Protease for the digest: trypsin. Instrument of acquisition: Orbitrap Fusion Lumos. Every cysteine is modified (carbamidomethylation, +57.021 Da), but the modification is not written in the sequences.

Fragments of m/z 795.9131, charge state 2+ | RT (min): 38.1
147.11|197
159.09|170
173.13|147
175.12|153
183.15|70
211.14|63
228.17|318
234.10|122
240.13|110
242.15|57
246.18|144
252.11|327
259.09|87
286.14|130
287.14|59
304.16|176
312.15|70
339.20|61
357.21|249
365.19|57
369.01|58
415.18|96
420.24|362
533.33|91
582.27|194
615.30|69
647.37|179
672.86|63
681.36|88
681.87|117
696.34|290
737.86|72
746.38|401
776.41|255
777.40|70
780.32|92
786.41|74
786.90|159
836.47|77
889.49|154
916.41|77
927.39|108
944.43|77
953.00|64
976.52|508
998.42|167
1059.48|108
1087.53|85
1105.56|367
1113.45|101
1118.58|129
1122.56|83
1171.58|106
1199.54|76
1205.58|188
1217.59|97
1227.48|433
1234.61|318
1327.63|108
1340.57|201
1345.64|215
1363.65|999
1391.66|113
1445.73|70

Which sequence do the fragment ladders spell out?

The precursor, m/z 795.9131 with charge state 2+, has neutral mass 1589.812 Da.

y series, C-terminal end first, starting from the mass of water plus a proton (19.018):
y1 147.11: +128.09 = K
y2 246.18: +99.07 = V
y4 420.24: +174.06 = tentatively S + S
y5 533.33: +113.09 = L/I
y6 647.37: +114.04 = N
y7 776.41: +129.04 = E
y8 889.49: +113.08 = L/I
y9 976.52: +87.03 = S
y10 1105.56: +129.04 = E
y11 1234.61: +129.05 = E
y12 1363.65: +129.04 = E
From the last y ion up to MH+: 227.17 = a gap that may be K + V (this step gives no order)

b series (read from the N-terminus; start 1.007, a proton):
b2 228.17: +227.16 = a gap that may be K + V (this step gives no order)
b3 357.21: +129.04 = E
b5 615.30: +258.09 = tentatively E + E
b(n) 1171.58: +556.28 = an unread stretch
b(n) 1345.64: +174.06 = tentatively S + S
From the last b ion up to MH+ less water: 227.17 = a gap that may be K + V (this step gives no order)

Putting the steps together: (227.16 Da)EEESLENL(174.06 Da)VK. This is not a full sequence. I and L are not distinguished.

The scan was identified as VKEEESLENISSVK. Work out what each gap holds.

227.16: VK, 227.163 by calculation
174.06: SS, 174.064 by calculation
Peptide mass: 1589.815 Da (calculated).

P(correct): 0.99
Peak identities:
- y12, 1363.65
- y9, 976.52
- y13^2+, 746.38
- y10, 1105.56
- y4, 420.24
- y11, 1234.61
- b2, 228.17
- y7, 776.41
- b3, 357.21
- b12, 1345.64
- y1, 147.11
- y6, 647.37
- prec-H2O^2+, 786.90
- y8, 889.49
- y2, 246.18
- b12-H2O, 1327.63
- b10, 1171.58
- y11-NH3, 1217.59
- y5, 533.33
- internal EE, 259.09
- y13-NH3^2+, 737.86
- b5, 615.30
- b2-NH3, 211.14
- b3-H2O, 339.20
Looks chimeric with: GGHINDAFMTEDER, charge 2, m/z 796.34; its peaks: y1 175.12, b3 252.11, y2 304.16, b4 365.19, y8 998.42, y9 1113.45, y10 1227.48, y11 1340.57